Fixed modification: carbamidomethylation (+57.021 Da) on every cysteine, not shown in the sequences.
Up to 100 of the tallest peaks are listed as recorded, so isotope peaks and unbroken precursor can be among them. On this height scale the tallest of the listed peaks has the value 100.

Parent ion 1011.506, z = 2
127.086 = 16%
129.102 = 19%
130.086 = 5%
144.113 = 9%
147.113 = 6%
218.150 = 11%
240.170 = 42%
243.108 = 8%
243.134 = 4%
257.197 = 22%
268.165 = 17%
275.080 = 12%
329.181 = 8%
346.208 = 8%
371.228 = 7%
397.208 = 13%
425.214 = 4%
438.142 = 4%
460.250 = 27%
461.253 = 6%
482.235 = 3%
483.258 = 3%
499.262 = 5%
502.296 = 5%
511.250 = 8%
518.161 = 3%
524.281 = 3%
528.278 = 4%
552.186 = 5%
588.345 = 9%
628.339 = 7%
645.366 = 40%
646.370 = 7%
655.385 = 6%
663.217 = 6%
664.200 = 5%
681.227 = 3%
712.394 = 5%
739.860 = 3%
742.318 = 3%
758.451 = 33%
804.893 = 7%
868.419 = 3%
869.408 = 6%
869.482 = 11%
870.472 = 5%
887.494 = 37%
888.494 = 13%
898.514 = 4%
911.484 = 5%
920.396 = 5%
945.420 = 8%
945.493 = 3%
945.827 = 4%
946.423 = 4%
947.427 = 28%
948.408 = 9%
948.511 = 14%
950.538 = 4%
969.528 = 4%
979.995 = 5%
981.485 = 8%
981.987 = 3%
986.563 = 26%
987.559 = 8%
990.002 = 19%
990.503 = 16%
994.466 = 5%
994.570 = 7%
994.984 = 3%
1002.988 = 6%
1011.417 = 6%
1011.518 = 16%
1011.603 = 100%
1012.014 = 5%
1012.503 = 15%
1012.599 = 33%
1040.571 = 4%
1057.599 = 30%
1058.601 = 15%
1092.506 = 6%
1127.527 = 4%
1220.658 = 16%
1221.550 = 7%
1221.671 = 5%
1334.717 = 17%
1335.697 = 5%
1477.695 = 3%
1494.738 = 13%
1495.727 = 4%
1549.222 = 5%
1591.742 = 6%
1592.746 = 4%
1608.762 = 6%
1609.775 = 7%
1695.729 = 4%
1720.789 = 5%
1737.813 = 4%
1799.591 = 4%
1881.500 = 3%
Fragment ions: y1 = 147.113, y2 = 218.150, y3 = 346.208, y4 = 460.250, y5 = 588.345, y6 = 645.366, y7 = 758.451, y8 = 887.494, y9 = 986.563, y10 = 1057.599, y11 = 1220.658, y12 = 1334.717, y13 = 1494.738, y14++ = 804.893, y15 = 1737.813, y15++ = 869.408, b4 = 528.278, y1-H2O = 129.102, y1-NH3 = 130.086, y3-NH3 = 329.181, y6-NH3 = 628.339, y8-H2O = 869.482, y8-NH3 = 870.472, y9-NH3 = 969.528, y10-NH3 = 1040.571, y14-NH3 = 1591.742, y15-NH3 = 1720.789, b2-NH3 = 268.165, b3-NH3 = 397.208, b4-NH3 = 511.250, a1 = 144.113, a2 = 257.197, p-NH3++ = 1002.988, int(NQ) = 243.108, int(LE) = 243.134, int(NC) = 275.080, int(CNY) = 438.142, int(NCNY) = 552.186, y4 isotope = 461.253, y6 isotope = 646.370, y8 isotope = 888.494, y9 isotope = 987.559, y10 isotope = 1058.601, y11 isotope = 1221.671, y14-NH3 isotope = 1592.746
Shortlist: {"(carb)-KLENCNYAVELGKNQAK": 0.99}
Molecular formula: C85H140N26O29S
Calculated monoisotopic mass: 2021.0000 Da
Matched intensity: 51%
Source protein: Plastin-2 (LCP1, P13796)
Neutral mass: 2020.997 Da

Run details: The sample analysed here came from Homo sapiens. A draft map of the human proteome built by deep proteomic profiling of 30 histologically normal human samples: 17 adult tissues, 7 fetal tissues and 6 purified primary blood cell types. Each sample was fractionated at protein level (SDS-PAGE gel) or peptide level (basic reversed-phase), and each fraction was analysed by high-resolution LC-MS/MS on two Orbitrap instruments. Sample conditions: clinical group: histologically normal; time: adult; material: natural killer cells; extract: basic reversed-phase peptide fractionation; method: basic reversed-phase fractionation, LTQ Orbitrap Elite; fraction: 25. enzyme=trypsin. The spectra were recorded with HCD fragmentation.